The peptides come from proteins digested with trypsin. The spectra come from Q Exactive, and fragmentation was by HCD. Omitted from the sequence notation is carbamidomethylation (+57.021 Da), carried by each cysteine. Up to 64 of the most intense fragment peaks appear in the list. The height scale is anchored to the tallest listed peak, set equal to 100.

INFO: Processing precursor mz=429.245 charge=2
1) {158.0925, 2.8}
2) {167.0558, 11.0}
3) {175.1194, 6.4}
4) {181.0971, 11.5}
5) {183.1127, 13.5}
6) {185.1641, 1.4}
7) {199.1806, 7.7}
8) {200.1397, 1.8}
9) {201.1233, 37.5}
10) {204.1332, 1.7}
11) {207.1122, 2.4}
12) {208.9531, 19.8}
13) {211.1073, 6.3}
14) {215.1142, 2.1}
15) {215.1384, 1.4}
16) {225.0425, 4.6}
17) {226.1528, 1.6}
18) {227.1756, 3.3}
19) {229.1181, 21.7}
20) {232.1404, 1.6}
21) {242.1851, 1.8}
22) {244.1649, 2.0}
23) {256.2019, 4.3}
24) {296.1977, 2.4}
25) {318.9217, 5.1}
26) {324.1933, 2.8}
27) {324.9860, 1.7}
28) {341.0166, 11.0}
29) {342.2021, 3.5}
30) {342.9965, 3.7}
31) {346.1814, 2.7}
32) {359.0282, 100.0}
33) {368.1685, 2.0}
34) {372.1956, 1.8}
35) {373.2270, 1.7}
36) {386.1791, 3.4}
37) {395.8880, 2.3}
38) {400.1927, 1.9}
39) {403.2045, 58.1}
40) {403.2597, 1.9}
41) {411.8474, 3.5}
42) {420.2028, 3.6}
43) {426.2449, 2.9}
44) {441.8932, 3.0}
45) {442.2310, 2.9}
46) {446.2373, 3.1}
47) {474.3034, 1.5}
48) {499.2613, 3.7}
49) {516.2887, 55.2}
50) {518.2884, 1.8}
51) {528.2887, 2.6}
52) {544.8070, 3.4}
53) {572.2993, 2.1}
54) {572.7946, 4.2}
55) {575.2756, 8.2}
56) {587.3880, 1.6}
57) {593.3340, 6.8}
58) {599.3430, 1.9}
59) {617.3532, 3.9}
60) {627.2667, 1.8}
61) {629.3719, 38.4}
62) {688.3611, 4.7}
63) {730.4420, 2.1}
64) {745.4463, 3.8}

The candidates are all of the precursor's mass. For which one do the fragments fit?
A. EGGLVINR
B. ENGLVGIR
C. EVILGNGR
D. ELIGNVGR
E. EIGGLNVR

C

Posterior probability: 99%
What each peak is: y4 403.2045, y5 516.2887, y6 629.3719, a2 201.1233, b2 229.1181, internal IL-CO 199.1806, y1 175.1194, b2-H2O 211.1073, y5-NH3 499.2613, b3 342.2021, y4-NH3 386.1791, internal IL 227.1756, b3-H2O 324.1933, y1-NH3 158.0925, y3 346.1814, y2-NH3 215.1142, y2 232.1404